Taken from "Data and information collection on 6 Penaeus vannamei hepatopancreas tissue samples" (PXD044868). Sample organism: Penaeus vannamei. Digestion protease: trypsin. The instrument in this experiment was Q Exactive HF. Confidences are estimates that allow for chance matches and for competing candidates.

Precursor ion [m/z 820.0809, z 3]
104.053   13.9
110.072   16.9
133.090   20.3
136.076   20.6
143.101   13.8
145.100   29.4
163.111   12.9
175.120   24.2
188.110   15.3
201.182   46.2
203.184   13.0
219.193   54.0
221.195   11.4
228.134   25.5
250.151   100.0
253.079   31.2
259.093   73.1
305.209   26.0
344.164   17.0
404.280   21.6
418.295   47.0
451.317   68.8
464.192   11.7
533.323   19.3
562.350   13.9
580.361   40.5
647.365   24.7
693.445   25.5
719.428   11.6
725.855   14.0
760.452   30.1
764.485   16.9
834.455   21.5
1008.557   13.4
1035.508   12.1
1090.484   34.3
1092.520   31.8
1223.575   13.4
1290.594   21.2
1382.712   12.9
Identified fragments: {"451.317": "y1", "580.361": "y2", "693.445": "y3", "764.485": "y4", "1008.557": "y6", "418.295": "b1", "533.323": "b2", "647.365": "b3", "760.452": "b4", "1035.508": "b6", "1092.520": "b7", "1223.575": "b8", "562.350": "y2-H2O", "104.053": "M immonium"}
Best match: (itraq8)-IDNIC(cam)DGMNLDEALEK(itraq8) [almost certain]
Precursor mass error: -5.4 ppm | Intensity explained: 35% | Bonds covered: 12 of 15 | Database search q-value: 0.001 | Protein: DNA repair protein RAD50 (C7M84_013266, A0A423SWS7) | Residues: 626-641 | Taxon: Penaeus vannamei | Stretches of unproven order: C5-D6, N9-L10, D11-E12